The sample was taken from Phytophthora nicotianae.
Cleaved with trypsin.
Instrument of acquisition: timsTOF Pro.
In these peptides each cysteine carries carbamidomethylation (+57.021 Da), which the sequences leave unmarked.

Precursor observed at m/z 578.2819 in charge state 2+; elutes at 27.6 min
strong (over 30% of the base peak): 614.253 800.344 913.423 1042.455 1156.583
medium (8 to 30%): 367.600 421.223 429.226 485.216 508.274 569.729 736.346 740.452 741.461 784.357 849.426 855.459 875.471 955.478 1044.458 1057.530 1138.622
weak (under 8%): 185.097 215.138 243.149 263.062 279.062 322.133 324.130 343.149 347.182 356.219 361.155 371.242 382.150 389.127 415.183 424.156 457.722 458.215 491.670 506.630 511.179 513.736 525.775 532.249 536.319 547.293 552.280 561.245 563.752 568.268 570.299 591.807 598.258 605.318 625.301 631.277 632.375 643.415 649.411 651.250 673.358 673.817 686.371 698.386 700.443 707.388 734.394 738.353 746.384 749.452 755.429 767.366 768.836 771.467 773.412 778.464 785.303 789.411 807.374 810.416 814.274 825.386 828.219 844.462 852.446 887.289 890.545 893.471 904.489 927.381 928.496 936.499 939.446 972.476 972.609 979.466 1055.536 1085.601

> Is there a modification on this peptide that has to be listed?
Yes, it has oxidation on M7.

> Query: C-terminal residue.
R, that is, arginine.

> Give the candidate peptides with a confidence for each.
IEIWEYM[Oxidation]R
Posterior probability: 99%
Other candidates: none

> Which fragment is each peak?
215.138 (a2+); 356.219 (b3+); 485.216 (y3+); 614.253 (y4+); 800.344 (y5+); 849.426 (y6-CH4SO+); 913.423 (y6+); 1042.455 (y7+)

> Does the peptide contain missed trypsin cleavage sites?
Missed cleavages: none.

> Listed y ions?
y3, y4, y5, y6 and y7.

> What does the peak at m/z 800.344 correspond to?
The peak at m/z 800.344 belongs to y5+, i.e. the last 5 residues (WEYMR), charge 1+.

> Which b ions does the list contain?
b3.